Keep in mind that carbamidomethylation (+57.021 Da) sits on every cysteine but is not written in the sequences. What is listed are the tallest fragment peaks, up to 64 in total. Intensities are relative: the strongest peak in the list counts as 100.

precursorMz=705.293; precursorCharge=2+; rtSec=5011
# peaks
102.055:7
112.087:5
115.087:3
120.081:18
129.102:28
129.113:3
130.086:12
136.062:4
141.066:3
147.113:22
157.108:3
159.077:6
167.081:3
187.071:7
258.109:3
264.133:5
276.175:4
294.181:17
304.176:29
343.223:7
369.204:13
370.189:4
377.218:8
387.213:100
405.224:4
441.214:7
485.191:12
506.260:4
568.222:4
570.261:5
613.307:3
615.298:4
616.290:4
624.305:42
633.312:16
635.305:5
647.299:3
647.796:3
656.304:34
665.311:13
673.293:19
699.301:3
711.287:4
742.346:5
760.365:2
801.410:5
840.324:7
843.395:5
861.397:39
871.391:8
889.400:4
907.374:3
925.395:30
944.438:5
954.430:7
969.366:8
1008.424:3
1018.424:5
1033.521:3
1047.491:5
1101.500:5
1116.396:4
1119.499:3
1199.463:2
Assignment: RFT(+79.97)PEEEM(+15.99)FK
Confidence: confident
Other contenders: none
PTMs: phosphorylation on T3 and oxidation on M8 | Formula: C59H89N14O22PS | Matched intensity: 69% | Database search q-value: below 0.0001 | Order not fixed by the main ion series: R1-F2, P4-E5
Peak assignments:
147.113	y1 +K
294.181	y2 +F
441.214	y3 +M(+15.99)
570.261	y4 +E
699.301	y5 +E
925.395	y7 +PE
304.176	b2 +RF
485.191	b3 +T(+79.97)
711.287	b5 +PE
840.324	b6 +E
969.366	b7 +E
1116.396	b8 +M(+15.99)
129.102	y1-H2O
130.086	y1-NH3
377.218	y3-CH4SO
506.260	y4-CH4SO
635.305	y5-CH4SO
861.397	y7-CH4SO
907.374	y7-H2O
1008.424	y8-H3PO4
387.213	b3-H3PO4
613.307	b5-H3PO4
742.346	b6-H3PO4
871.391	b7-H3PO4
1018.424	b8-H3PO4
129.113	a1
656.304	parent-H3PO4²⁺
673.293	parent-CH4SO²⁺
102.055	imm(E)
112.087	imm(R-NH3)
120.081	imm(F)

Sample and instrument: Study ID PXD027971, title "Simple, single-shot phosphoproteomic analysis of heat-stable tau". The study's record names Macaca mulatta and Rattus norvegicus. Sample details: material: dorsolateral prefrontal cortex; time: 15.5 years of age; age group: young; extract: heat-stable fraction, TiO2 phosphopeptide enrichment. The proteins underwent trypsin digestion. MS/MS acquired on Q Exactive.